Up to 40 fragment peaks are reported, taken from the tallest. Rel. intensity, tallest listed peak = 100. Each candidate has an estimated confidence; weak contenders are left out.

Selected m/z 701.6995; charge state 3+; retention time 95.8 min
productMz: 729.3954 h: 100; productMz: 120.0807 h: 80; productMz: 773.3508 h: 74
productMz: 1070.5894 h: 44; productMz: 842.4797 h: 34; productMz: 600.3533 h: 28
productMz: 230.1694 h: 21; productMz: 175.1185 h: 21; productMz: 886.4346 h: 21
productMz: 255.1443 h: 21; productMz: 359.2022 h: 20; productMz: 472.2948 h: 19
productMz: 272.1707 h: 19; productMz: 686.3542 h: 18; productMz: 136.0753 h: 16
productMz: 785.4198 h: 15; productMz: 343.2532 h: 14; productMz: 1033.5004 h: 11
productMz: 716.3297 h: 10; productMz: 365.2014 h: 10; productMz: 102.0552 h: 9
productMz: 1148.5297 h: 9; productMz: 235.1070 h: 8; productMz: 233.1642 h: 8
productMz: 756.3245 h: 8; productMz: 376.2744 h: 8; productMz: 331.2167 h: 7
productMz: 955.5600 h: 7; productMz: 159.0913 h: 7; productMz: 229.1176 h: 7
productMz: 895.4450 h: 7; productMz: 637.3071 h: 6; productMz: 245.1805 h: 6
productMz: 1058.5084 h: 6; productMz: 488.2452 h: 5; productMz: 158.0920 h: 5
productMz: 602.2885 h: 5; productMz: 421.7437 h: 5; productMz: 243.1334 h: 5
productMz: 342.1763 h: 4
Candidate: [+229.1629]-LEQEILDFIGNNESPR
Est. probability: 0.99
Modified residues: a TMT 6/10/11-plex tag on the N-terminus
Elemental formula: C89[13C]4H148N23[15N]O31
Calculated monoisotopic mass: 2102.0847 Da
Share of listed intensity explained: 83%
Cleavages seen: 15 of 15
Order not fixed by the main ion series: none
Labelled peaks:
175.1185: y1
272.1707: y2
359.2022: y3
488.2452: y4
602.2885: y5
716.3297: y6
773.3508: y7
886.4346: y8
1033.5004: y9
1148.5297: y10
343.2532: b1
472.2948: b2
600.3533: b3
729.3954: b4
842.4797: b5
955.5600: b6
1070.5894: b7
158.0920: y1-NH3
255.1443: y2-NH3
342.1763: y3-NH3
756.3245: y7-NH3
229.1176: int(LD)
243.1334: int(EI)
102.0552: imm E
120.0807: imm F
230.1694: tag ion

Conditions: The sample was obtained from Mus musculus. Sample details: material: CD4+ T cell blasts; extract: streptavidin affinity purification; mixed: p110δ-AviTag vs control pull-down, unstimulated vs TCR-stimulated. Proteolysis: trypsin. Precursors were fragmented using HCD; instrument: Q Exactive Plus.